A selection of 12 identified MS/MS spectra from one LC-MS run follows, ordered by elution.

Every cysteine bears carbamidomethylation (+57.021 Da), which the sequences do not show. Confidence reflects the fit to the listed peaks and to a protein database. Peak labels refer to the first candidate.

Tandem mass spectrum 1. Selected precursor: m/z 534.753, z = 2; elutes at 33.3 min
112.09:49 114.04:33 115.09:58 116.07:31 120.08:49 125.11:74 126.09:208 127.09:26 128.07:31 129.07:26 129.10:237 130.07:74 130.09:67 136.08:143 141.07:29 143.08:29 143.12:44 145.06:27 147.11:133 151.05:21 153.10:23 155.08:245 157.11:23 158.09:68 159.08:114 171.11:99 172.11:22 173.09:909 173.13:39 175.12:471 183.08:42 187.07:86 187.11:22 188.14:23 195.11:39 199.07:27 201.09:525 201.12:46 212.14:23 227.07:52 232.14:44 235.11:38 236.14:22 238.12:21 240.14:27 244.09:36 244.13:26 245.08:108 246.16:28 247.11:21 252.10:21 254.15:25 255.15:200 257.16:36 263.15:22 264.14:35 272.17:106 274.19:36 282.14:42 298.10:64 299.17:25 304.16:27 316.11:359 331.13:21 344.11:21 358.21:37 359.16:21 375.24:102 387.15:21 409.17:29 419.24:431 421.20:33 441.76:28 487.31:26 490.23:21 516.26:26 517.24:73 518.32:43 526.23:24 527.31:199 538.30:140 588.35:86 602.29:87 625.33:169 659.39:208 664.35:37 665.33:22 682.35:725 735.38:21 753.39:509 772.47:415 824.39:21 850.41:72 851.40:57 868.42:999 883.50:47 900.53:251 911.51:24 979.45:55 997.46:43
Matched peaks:
  112.09 imm R-NH3
  129.07 internal-AG
  136.08 imm Y
  145.06 internal-GS
  157.11 y1-H2O
  158.09 y1-NH3
  159.08 internal-DA-CO
  173.09 a2
  175.12 y1
  183.08 b2-H2O
  187.07 internal-DA
  201.09 b2
  227.07 internal-ED-H2O
  244.09 internal-DAG
  245.08 internal-ED
  257.16 y2-NH3
  274.19 y2
  298.10 b3-H2O
  304.16 y5-H2O++
  316.11 b3
  331.13 internal-DAGS
  358.21 y3-NH3
  359.16 a4
  375.24 y3
  387.15 b4
  409.17 internal-GSYT
  490.23 y9-H2O++
  526.23 prec-NH3++
  538.30 y4
  625.33 y5
  664.35 y6-H2O
  682.35 y6
  735.38 y7-H2O
  753.39 y7
  850.41 y8-H2O
  868.42 y8
  979.45 y9-H2O
  997.46 y9
What it could be:
1. AEDAGSYTVR	99%
Species: Bombyx mori

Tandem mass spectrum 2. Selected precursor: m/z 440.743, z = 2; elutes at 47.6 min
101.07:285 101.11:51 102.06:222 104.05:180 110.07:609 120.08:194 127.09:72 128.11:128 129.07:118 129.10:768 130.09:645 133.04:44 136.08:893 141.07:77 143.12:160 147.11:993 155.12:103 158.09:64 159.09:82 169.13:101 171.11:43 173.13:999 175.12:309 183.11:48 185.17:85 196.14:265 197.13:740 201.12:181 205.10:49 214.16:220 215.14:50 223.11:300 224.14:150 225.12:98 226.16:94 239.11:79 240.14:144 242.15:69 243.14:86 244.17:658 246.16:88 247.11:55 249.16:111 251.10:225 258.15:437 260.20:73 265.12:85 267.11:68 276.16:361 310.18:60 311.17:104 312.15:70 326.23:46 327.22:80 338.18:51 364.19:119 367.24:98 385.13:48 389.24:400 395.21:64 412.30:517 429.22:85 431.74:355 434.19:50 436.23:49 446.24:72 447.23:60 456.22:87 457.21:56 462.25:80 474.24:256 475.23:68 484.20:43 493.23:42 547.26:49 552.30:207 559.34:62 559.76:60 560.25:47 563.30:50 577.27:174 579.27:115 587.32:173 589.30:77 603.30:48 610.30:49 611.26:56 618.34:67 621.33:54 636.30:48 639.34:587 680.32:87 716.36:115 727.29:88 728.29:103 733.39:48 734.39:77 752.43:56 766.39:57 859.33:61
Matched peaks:
  101.07 a1
  101.11 imm K
  102.06 imm E
  129.10 y1-H2O
  130.09 y1-NH3
  136.08 imm Y
  147.11 y1
  214.16 a2
  224.14 b2-H2O
  225.12 b2-NH3
  242.15 b2
  258.15 y2-H2O
  276.16 y2
  311.17 b3-H2O
  312.15 b3-NH3
  364.19 internal-LSY
  389.24 y3
  431.74 prec-H2O++
  474.24 b4-H2O
  493.23 internal-SYLE
  552.30 y4
  587.32 b5-H2O
  621.33 y5-H2O
  639.34 y5
  716.36 b6-H2O
  752.43 y6
What it could be:
1. QLSYLEK	99%
Species: Bombyx mori

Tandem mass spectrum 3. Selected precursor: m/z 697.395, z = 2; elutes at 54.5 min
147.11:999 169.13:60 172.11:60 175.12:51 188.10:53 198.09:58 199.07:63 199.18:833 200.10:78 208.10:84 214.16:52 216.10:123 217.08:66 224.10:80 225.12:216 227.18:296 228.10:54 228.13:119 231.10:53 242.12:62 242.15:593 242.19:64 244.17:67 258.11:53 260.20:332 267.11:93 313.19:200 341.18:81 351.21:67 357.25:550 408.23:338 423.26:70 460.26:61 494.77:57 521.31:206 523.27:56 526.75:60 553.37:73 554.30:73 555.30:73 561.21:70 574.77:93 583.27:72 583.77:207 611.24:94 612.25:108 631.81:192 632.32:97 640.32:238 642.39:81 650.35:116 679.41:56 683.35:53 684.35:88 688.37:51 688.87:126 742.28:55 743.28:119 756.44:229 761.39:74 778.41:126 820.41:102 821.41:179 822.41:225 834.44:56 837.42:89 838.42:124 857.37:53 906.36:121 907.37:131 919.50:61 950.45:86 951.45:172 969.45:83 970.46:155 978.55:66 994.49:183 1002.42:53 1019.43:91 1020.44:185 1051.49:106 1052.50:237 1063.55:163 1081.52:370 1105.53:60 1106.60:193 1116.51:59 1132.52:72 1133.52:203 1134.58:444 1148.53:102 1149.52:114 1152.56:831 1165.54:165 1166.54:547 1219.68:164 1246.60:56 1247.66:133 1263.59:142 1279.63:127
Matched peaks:
  147.11 y1
  198.09 internal-SGA-H2O
  216.10 internal-SGA
  242.19 y2-H2O
  260.20 y2
  313.19 b6-NH3++
  460.26 b8++
  494.77 b9-H2O++
  523.27 b10-H2O++
  642.39 b6
  688.87 prec-NH3++
  756.44 b7
  919.50 b8
  1063.55 b10
  1106.60 a11
  1134.58 b11
  1219.68 y12-H2O
  1247.66 b12
What it could be:
1. RATVTINYSGAIK	99%
Species: Bombyx mori
Further peaks fit a co-eluting peptide: IQASSEQEIGGFK [z=2] - b2 242.15, y3 351.21, y4 408.23, y5 521.31, y6 650.35, y7 778.41, y9 994.49, y10 1081.52, y11 1152.56

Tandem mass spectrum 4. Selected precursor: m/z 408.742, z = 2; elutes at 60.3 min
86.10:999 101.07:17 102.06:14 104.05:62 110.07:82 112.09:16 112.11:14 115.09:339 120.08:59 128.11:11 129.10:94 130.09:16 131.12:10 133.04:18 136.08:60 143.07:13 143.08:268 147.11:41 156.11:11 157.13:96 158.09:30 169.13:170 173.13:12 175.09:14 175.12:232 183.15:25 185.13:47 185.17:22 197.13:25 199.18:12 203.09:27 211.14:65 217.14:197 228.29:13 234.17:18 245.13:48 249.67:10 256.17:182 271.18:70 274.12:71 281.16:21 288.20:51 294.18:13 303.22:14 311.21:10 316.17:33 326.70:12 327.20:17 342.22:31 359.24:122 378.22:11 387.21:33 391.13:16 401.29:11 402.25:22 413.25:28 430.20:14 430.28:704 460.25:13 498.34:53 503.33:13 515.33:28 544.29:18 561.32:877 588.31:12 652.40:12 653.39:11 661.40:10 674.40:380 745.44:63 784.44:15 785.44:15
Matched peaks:
  86.10 imm L/I
  104.05 imm M
  112.09 imm R-NH3
  115.09 a2
  143.08 b2
  157.13 internal-AL-CO
  158.09 y1-NH3
  175.09 internal-MA-CO
  175.12 y1
  185.13 internal-AL
  203.09 internal-MA
  217.14 internal-LM-CO
  245.13 internal-LM
  256.17 b3
  271.18 y2-NH3
  274.12 internal-MAA
  281.16 y5++
  288.20 y2
  316.17 internal-ALM
  342.22 y3-NH3
  359.24 y3
  387.21 b4
  413.25 y4-NH3
  430.28 y4
  544.29 y5-NH3
  561.32 y5
  674.40 y6
  745.44 y7
What it could be:
1. AALMAAIR	99%
Species: Bombyx mori

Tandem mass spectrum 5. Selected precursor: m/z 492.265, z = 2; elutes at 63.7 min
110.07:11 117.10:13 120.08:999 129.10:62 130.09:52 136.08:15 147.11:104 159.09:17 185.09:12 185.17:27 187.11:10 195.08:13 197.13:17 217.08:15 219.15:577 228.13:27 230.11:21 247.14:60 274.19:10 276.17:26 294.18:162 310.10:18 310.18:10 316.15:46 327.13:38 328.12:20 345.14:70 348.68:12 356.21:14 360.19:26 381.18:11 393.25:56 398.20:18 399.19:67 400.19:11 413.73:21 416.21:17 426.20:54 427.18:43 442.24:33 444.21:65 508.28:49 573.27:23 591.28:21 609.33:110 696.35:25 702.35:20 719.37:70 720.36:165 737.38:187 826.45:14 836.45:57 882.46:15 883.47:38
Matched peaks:
  120.08 imm F
  129.10 y1-H2O
  130.09 y1-NH3
  147.11 y1
  217.08 internal-TD
  219.15 a2
  228.13 internal-VQ
  230.11 internal-QT
  247.14 b2
  276.17 y2-H2O
  294.18 y2
  316.15 internal-TDV
  327.13 internal-QTD-H2O
  345.14 internal-QTD
  360.19 y6-H2O++
  393.25 y3
  444.21 internal-VQTD
  508.28 y4
  573.27 b5-H2O
  591.28 b5
  609.33 y5
  719.37 y6-H2O
  720.36 y6-NH3
  737.38 y6
  836.45 y7
What it could be:
1. FVQTDVFK	99%

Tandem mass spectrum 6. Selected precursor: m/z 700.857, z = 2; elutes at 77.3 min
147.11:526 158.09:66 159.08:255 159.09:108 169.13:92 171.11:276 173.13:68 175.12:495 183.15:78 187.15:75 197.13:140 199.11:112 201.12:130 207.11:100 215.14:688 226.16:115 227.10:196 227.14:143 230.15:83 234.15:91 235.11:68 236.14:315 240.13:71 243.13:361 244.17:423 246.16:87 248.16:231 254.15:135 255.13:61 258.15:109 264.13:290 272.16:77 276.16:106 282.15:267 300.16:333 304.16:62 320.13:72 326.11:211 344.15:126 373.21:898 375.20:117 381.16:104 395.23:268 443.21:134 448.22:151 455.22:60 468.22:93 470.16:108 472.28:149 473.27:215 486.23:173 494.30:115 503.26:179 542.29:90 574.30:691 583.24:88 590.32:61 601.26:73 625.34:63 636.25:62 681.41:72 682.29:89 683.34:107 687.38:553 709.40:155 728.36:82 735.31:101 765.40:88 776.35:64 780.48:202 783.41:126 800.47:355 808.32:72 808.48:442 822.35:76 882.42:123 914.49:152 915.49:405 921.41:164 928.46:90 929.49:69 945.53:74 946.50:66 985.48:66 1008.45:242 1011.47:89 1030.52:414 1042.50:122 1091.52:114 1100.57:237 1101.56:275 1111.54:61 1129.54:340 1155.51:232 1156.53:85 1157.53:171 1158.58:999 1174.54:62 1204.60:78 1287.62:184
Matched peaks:
  158.09 y1-NH3
  175.12 y1
  215.14 a2
  243.13 b2
  272.16 a3
  282.15 b3-H2O
  300.16 b3
  304.16 y2
  344.15 internal-DDL
  375.20 y3
  486.23 y4-NH3
  503.26 y4
  574.30 y5
  583.24 b6-H2O
  601.26 b6
  687.38 y6
  800.47 y7
  915.49 y8
  1030.52 y9
  1101.56 y10
  1158.58 y11
  1287.62 y12
What it could be:
1. LEGADDLIAQAER	99%
Further peaks fit a co-eluting peptide: IDRPAGVVHFSLNMDASDR [z=3] - y4 448.22, b7 709.40, y8 921.41, b9 945.53, y9 1008.45, y10 1155.51

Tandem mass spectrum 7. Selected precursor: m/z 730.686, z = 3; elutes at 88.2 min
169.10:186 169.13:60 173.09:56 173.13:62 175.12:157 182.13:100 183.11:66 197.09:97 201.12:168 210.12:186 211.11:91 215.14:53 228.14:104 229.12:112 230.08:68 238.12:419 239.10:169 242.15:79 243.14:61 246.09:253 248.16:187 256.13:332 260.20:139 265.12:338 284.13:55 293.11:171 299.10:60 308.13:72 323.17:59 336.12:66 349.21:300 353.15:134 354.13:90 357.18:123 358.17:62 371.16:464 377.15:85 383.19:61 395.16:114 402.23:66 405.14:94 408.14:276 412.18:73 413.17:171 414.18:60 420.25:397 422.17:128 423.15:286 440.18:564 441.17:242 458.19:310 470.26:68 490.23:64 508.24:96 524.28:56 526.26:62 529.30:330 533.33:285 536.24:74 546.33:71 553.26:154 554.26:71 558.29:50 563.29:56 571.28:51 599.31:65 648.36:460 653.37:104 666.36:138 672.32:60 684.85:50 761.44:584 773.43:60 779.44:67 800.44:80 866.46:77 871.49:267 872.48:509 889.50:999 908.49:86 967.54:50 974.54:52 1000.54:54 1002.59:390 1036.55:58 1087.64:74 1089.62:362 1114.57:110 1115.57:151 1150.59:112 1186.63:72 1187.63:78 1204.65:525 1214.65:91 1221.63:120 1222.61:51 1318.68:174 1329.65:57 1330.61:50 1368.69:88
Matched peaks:
  260.20 y2
  265.12 a2
  293.11 b2
  408.14 b3
  529.30 y5
  666.36 y6
  684.85 y12++
  761.44 y7-H2O
  779.44 y7
  908.49 y8
  1036.55 y9
  1150.59 y10
  1221.63 y11
  1368.69 y12
What it could be:
1. YEDLETAFANQEIHPGDLK	99%

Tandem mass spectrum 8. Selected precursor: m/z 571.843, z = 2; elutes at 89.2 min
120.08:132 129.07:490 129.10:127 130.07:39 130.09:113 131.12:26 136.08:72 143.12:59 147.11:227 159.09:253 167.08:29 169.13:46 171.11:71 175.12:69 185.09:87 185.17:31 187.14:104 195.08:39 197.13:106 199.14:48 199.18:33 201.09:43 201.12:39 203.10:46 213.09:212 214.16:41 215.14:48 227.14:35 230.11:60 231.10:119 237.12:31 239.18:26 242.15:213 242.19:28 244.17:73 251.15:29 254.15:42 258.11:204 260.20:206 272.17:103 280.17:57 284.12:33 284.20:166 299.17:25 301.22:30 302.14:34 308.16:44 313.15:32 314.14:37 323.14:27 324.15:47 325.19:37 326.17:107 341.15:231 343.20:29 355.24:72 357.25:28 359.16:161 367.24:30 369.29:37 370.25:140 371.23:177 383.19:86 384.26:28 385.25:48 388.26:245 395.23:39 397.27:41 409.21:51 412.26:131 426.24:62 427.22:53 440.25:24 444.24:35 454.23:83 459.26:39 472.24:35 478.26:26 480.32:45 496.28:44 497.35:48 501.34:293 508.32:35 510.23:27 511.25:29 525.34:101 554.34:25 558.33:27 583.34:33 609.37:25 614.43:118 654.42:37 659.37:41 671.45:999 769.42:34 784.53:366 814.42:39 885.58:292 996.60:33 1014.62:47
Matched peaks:
  129.07 b2
  129.10 y1-H2O
  130.09 y1-NH3
  143.12 internal-LG-CO
  147.11 y1
  171.11 internal-LG
  187.14 internal-TL-CO
  197.13 internal-TL-H2O
  201.09 internal-AE
  203.10 internal-ET-CO
  213.09 internal-ET-H2O
  214.16 internal-IQ-CO
  215.14 internal-TL
  230.11 a3
  231.10 internal-ET
  242.15 internal-IQ
  242.19 y2-H2O
  258.11 b3
  260.20 y2
  284.12 internal-AET-H2O
  284.20 internal-LGL
  302.14 internal-AET
  341.15 b4-H2O
  355.24 internal-LIQ
  359.16 b4
  370.25 y3-H2O
  371.23 y3-NH3
  388.26 y3
  412.26 internal-GLIQ
  444.24 a5
  454.23 b5-H2O
  472.24 b5
  501.34 y4
  614.43 y5
  654.42 y6-NH3
  671.45 y6
  784.53 y7
  885.58 y8
  996.60 y9-H2O
  1014.62 y9
What it could be:
1. GAETLGLIQLK	99%
Species: Bombyx mori
Further peaks fit a co-eluting peptide: TPIQIVGDDLTVTNPK [z=3] - y2 244.17, b4 440.25, y4 459.26, y5 558.33, y6 659.37

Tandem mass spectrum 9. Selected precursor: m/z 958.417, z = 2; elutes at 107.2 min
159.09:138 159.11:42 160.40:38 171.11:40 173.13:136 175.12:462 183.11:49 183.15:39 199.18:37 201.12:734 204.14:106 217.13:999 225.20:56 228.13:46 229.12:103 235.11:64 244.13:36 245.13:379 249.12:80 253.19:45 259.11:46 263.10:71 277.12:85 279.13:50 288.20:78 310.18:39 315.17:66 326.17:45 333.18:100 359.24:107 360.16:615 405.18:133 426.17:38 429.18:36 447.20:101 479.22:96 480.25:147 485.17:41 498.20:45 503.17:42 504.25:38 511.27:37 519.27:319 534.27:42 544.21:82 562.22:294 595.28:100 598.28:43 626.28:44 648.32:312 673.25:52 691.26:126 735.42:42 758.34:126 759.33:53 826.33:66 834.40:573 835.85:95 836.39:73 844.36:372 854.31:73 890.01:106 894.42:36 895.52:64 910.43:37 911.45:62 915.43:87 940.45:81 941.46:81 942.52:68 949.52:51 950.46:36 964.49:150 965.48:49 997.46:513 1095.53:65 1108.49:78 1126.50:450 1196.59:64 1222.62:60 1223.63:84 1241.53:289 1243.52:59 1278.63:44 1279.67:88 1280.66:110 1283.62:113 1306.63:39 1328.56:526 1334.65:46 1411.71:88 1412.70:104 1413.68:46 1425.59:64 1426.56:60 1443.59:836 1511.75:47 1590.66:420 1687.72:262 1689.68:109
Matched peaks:
  159.09 imm W
  175.12 y1
  201.12 a2
  217.13 internal-PF-CO
  229.12 b2
  245.13 internal-PF
  263.10 internal-FD
  288.20 y2
  326.17 b3
  359.24 y3
  360.16 internal-PFD
  519.27 y4
  562.22 internal-PFDSD
  648.32 y5
  691.26 internal-PFDSDE
  834.40 y6
  835.85 y13-NH3++
  844.36 y13++
  997.46 y7
  1108.49 y8-H2O
  1126.50 y8
  1241.53 y9
  1328.56 y10
  1426.56 y11-NH3
  1443.59 y11
  1590.66 y12
  1687.72 y13
What it could be:
1. DIPFDSDEYWECAIR	99%
Species: Bombyx mori

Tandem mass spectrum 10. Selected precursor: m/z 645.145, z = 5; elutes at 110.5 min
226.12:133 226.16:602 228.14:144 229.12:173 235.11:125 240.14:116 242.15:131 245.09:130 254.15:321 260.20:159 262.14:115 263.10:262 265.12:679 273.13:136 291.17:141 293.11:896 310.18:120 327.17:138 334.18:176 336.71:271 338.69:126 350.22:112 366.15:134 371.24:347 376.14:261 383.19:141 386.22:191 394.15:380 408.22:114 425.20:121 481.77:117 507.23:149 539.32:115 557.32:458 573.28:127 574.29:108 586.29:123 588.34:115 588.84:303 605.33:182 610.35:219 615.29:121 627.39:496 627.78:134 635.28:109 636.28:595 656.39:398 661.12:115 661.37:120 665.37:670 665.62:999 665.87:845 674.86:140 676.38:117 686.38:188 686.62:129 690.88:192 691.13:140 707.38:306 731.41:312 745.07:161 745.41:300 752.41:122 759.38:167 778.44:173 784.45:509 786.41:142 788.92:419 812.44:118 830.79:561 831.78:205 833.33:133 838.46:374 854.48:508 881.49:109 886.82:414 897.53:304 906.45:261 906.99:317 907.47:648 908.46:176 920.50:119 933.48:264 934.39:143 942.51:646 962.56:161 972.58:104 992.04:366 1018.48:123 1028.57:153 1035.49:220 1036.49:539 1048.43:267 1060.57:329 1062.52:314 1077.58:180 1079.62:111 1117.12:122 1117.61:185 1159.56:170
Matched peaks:
  226.12 internal-PAG
  327.17 internal-TPAG
  334.18 b3
  336.71 y5++
  350.22 internal-VLH
  539.32 internal-PAGTVL
  610.35 y10++
  665.87 y11-H2O++
  674.86 y11++
  707.38 y18+++
  731.41 y12++
  745.07 y19+++
  788.92 y13++
  812.44 b23+++
  830.79 y22+++
  838.46 y14++
  854.48 y23+++
  886.82 y24+++
  906.99 y15++
  920.50 y25+++
  942.51 y16++
  992.04 y17++
  1060.57 y18++
  1117.12 y19++
What it could be:
1. GLYETPAGTVLHVAHVDLEAFTLDREVLR	99%
Species: Bombyx mori

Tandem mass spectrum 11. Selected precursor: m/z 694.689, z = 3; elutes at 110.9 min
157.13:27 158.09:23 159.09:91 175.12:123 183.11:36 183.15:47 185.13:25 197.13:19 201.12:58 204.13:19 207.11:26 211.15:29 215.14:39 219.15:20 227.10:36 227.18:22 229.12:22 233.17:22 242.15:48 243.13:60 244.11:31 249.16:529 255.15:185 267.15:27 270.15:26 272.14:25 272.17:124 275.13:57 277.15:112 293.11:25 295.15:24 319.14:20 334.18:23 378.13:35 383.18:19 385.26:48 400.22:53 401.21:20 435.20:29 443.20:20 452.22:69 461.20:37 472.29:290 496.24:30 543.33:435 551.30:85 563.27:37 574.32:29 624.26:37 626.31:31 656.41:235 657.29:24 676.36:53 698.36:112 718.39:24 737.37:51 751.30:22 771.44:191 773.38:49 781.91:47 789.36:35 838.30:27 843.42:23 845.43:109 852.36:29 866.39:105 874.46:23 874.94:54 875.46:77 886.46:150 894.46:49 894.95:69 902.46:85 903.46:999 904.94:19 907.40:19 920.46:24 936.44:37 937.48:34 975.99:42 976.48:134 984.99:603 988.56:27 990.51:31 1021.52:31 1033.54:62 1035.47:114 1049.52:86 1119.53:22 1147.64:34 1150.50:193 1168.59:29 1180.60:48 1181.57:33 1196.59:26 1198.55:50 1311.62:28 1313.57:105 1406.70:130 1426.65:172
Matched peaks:
  157.13 internal-LA-CO
  158.09 y1-NH3
  159.09 imm W
  175.12 y1
  183.11 internal-SL-H2O
  183.15 internal-LP-CO
  185.13 internal-LA
  201.12 internal-SL
  211.15 internal-LP
  227.10 internal-PE
  229.12 internal-DL
  244.11 internal-GW
  249.16 a2
  255.15 y2-NH3
  267.15 internal-FF-CO
  272.17 y2
  277.15 b2
  295.15 internal-FF
  334.18 b3
  378.13 internal-FDD
  385.26 y3
  472.29 y4
  543.33 y5
  656.41 y6
  676.36 b5
  751.30 internal-PEFFDD
  771.44 y7
  781.91 y13++
  874.46 a7
  874.94 y14++
  886.46 y8
  902.46 b7
  903.46 y15++
  975.99 y16-H2O++
  976.48 y16-NH3++
  984.99 y16++
  1021.52 a8
  1033.54 y9
  1049.52 b8
  1180.60 y10
  1196.59 b9
  1311.62 b10
  1406.70 y12
  1426.65 b11
What it could be:
1. IYGWRPEFFDDLASLPR	99%
Species: Bombyx mori

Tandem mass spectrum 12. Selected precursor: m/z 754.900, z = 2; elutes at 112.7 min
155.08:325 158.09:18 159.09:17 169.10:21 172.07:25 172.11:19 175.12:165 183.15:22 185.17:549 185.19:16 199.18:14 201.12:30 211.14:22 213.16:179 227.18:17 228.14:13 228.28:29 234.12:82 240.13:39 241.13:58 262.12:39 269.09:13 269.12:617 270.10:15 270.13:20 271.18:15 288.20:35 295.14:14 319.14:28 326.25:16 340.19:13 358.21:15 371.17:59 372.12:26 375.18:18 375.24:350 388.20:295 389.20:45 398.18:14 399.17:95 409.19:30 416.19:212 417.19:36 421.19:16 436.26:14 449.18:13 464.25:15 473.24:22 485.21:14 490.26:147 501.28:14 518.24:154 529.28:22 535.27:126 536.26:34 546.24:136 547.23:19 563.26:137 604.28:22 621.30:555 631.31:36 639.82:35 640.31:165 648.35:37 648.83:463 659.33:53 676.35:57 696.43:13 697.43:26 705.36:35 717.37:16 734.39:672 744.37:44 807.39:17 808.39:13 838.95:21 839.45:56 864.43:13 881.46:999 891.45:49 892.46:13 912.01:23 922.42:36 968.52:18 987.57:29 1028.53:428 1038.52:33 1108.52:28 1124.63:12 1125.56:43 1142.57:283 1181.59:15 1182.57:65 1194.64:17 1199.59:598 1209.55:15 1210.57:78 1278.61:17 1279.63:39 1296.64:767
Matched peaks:
  155.08 internal-PG
  158.09 y1-NH3
  172.07 internal-GN
  175.12 y1
  183.15 internal-LP-CO
  185.17 a2
  201.12 internal-SL
  211.14 internal-LP
  213.16 b2
  234.12 internal-NF-CO
  262.12 internal-NF
  269.12 internal-PGN
  271.18 y2-NH3
  288.20 y2
  295.14 internal-FF
  319.14 internal-GNF
  358.21 y3-NH3
  375.24 y3
  409.19 internal-NFF
  416.19 internal-PGNF
  464.25 b5-NH3
  473.24 y4-NH3
  490.26 y4
  563.26 internal-PGNFF
  604.28 y5-NH3
  621.30 y5
  639.82 y11-H2O++
  640.31 y11-NH3++
  648.83 y11++
  676.35 internal-PGNFFI
  705.36 y12++
  717.37 y6-NH3
  734.39 y6
  864.43 y7-NH3
  881.46 y7
  1028.53 y8
  1142.57 y9
  1182.57 y10-NH3
  1199.59 y10
  1296.64 y11
What it could be:
1. VLPGNFFIMDSLR	99%

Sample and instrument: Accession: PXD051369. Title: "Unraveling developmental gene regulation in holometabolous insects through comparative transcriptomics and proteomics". organism=Bombyx mori. Recorded for this sample: material: whole animal; time: pupa, day 3 post-pupation; stage: pupa. Protein cleavage by trypsin. Fragmentation by HCD; spectra measured on Orbitrap Exploris 480.